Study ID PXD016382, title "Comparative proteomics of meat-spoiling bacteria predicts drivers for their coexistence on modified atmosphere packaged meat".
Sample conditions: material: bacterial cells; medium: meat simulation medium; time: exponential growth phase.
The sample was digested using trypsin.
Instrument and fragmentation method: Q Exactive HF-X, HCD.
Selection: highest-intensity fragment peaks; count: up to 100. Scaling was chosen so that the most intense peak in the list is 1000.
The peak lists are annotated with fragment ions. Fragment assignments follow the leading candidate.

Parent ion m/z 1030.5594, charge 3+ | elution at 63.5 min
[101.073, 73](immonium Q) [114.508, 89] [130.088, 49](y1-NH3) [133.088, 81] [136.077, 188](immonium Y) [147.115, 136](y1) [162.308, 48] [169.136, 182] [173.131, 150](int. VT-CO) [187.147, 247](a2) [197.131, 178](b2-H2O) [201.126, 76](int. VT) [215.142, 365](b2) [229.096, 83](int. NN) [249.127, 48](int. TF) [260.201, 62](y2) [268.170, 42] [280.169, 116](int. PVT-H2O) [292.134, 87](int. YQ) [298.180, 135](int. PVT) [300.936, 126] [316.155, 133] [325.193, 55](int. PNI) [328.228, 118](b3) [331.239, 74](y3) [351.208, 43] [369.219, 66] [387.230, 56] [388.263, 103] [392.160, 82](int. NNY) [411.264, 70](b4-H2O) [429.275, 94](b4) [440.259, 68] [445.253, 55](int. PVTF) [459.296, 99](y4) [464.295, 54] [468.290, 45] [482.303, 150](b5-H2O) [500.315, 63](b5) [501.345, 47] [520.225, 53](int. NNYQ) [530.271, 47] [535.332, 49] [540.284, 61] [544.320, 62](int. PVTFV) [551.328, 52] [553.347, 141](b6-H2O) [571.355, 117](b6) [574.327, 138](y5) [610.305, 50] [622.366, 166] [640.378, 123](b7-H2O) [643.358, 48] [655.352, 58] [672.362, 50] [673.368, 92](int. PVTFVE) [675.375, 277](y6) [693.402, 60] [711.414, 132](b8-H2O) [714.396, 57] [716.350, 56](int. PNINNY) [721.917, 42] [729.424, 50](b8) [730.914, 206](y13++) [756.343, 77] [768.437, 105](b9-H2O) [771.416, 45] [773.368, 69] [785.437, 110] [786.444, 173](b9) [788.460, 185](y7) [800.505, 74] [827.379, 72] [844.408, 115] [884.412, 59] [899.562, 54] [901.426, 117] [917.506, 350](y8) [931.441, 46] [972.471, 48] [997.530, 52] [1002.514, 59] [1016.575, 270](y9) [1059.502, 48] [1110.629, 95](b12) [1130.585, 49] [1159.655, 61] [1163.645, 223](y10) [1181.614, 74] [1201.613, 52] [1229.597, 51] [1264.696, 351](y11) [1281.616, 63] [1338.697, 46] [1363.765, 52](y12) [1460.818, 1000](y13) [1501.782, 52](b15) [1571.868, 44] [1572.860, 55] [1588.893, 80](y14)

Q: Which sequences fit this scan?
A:
#1 TILTAASAGPNINNYQPVTFVEITDQALK (confidence 0.99)

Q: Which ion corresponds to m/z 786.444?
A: Ion b9 is the peak at m/z 786.444: the first 9 residues (TILTAASAG), charge 1+.

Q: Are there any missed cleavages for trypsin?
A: It has none.